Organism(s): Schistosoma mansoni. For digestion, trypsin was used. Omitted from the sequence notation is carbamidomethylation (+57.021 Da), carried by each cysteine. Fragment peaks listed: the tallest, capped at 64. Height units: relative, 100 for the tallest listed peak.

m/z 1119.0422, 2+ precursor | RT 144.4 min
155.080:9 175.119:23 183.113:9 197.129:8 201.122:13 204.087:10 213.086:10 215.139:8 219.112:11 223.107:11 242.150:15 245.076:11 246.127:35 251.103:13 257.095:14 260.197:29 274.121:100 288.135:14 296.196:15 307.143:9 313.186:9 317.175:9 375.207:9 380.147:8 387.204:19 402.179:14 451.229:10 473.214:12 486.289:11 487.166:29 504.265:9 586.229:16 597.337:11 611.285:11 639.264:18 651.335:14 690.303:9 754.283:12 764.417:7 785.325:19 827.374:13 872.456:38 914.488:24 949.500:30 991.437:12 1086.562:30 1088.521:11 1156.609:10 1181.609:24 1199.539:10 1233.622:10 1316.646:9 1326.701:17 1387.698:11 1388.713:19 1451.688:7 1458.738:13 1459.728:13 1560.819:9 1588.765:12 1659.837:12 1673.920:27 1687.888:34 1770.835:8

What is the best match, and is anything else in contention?
- ICIQAEAAM[Oxidation]FHGQLFEDLK [near certain]

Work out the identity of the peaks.
246.13: a2; 260.20: y2; 274.12: b2; 313.19: int(IQA); 387.20: b3; 402.18: int(CIQ); 473.21: int(CIQA); 504.27: y4; 651.34: y5; 764.42: y6; 949.50: y8; 1086.56: y9; 1233.62: y10; 1387.70: y12-64; 1451.69: y12; 1458.74: y13-64

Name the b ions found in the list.
b2 and b3.